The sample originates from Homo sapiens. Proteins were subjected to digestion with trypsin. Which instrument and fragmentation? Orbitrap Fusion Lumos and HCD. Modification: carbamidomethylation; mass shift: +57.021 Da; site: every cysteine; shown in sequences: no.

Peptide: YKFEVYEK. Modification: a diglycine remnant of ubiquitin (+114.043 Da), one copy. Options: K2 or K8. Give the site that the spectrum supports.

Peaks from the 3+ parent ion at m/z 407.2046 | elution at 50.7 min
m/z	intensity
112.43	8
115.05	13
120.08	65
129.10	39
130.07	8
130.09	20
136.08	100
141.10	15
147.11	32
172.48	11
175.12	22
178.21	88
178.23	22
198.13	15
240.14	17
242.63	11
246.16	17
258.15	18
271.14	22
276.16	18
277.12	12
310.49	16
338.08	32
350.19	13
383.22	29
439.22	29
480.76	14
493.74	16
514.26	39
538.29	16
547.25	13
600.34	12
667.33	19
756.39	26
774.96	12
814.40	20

Modified at K2: YK(gg)FEVYEK. The observation of y1 at 147.11, y3 at 439.22 and y6 at 814.40 is consistent with K2 and inconsistent with K8.

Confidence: high, 99%
Labelled peaks: {"120.08": "F immonium", "129.10": "y1-18", "130.07": "y2-17^2+", "130.09": "y1-17", "136.08": "Y immonium", "147.11": "y1", "258.15": "y2-18", "276.16": "y2", "439.22": "y3", "538.29": "y4", "667.33": "y5", "814.40": "y6"}